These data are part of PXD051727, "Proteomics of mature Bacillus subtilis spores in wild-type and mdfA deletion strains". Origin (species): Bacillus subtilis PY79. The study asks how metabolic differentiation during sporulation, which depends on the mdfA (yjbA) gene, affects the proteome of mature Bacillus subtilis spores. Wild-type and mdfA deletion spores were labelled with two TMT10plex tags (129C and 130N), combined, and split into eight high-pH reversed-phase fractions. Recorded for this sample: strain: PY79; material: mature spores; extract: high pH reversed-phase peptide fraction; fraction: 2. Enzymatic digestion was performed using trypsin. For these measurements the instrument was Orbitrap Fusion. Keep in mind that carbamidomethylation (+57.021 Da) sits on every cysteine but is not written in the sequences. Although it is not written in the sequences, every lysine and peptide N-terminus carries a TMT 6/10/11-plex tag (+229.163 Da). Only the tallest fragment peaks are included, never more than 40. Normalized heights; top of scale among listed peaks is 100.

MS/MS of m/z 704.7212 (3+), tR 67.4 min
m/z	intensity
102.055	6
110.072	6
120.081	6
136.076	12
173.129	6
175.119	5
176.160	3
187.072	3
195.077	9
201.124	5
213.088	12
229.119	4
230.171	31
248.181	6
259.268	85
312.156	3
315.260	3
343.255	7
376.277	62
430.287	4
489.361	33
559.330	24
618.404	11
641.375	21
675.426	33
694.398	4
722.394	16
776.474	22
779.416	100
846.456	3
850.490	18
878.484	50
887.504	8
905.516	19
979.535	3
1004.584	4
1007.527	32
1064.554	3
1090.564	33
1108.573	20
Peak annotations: {"y(1) +K": 376.277, "y(2) +I": 489.361, "y(3) +E": 618.404, "y(4) +G": 675.426, "y(5) +T": 776.474, "y(6) +E": 905.516, "y(7) +V": 1004.584, "b(1) +I": 343.255, "b(2) +S": 430.287, "b(3) +E": 559.330, "b(4) +Y": 722.394, "b(5) +G": 779.416, "b(6) +V": 878.484, "b(7) +E": 1007.527, "b(8) +T": 1108.573, "y(6)-H2O": 887.504, "b(8)-H2O": 1090.564, "a(1)": 315.260, "a(4)": 694.398, "a(6)": 850.490, "a(7)": 979.535, "internal-TV-CO": 173.129, "internal-GE": 187.072, "internal-TV": 201.124, "internal-VE": 229.119, "E immonium": 102.055, "Y immonium": 136.076, "tag ion": 230.171}
Best match: ISEYGVETVETGEIK
Estimated probability: 99%
Formula: C88[13C]8H156N18[15N]2O32; Matched intensity: 78%; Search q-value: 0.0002; Measured neutral mass: 2111.142 Da; Order not shown by the fragments: none